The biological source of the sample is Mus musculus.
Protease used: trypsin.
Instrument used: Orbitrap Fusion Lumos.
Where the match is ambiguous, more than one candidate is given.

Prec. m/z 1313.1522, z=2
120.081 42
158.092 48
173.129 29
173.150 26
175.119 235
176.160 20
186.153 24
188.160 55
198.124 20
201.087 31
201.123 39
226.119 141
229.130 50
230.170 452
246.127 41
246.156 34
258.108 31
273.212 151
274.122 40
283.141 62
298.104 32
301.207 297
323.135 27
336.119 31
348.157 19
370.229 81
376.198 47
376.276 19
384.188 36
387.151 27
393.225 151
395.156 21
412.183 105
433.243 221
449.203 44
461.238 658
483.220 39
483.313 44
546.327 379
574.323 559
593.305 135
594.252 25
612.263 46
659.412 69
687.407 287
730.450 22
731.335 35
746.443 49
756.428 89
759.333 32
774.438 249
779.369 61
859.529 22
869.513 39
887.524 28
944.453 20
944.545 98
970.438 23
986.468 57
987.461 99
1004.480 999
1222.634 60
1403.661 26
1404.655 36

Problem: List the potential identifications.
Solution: (tmt)-AC(cam)LISLGYDIGNDPQGEAEFAR
Probability: 0.99
Other possibilities: n/a

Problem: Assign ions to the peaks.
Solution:
- F immonium, 120.081
- y(1)-NH3+, 158.092
- int IS-CO, 173.129
- y(1)+, 175.119
- int PQ-CO, 198.124
- int EA, 201.087
- int IS, 201.123
- int PQ, 226.119
- y(2)-NH3+, 229.130
- intact tag, 230.170
- int C(cam)L-CO, 246.127
- y(2)+, 246.156
- int GEA, 258.108
- a(1)+, 273.212
- int C(cam)L, 274.122
- int PQG, 283.141
- b(1)+, 301.207
- int GYD, 336.119
- int AEF, 348.157
- y(3)-NH3+, 376.198
- int GEAE, 387.151
- y(3)+, 393.225
- int PQGE, 412.183
- a(2)+, 433.243
- int LGYD, 449.203
- b(2)+, 461.238
- int PQGEA, 483.220
- a(3)+, 546.327
- b(3)+, 574.323
- y(5)+, 593.305
- int PQGEAE, 612.263
- a(4)+, 659.412
- b(4)+, 687.407
- a(5)+, 746.443
- b(5)-H2O+, 756.428
- b(5)+, 774.438
- y(7)+, 779.369
- a(6)+, 859.529
- b(6)-H2O+, 869.513
- b(6)+, 887.524
- b(7)+, 944.545
- y(9)-H2O+, 986.468
- y(9)-NH3+, 987.461
- y(9)+, 1004.480
- b(9)+, 1222.634
- y(13)+, 1403.661
- y(13)+ M+1, 1404.655

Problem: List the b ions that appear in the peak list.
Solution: b1, b2, b3, b4, b5, b6, b7 and b9.